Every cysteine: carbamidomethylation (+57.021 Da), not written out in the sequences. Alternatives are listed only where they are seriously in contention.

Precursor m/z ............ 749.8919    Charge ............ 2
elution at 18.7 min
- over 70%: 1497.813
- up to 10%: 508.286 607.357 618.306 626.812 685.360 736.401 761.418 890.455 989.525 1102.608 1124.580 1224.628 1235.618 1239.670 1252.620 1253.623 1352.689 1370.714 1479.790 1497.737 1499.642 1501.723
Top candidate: KEHLVEATN(deam)TEVK (more likely than not)
Precursor neutral mass: 1497.769 Da
Assigned peaks: 1370.714 y12; 508.286 b4; 607.357 b5; 736.401 b6; 1124.580 b10; 1253.623 b11; 1352.689 b12; 1224.628 y11-17; 1235.618 b11-18; 618.306 b11-18^2+

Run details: Material from Chryseobacterium nematophagum was analysed. Digest: trypsin. For these measurements the instrument was timsTOF HT.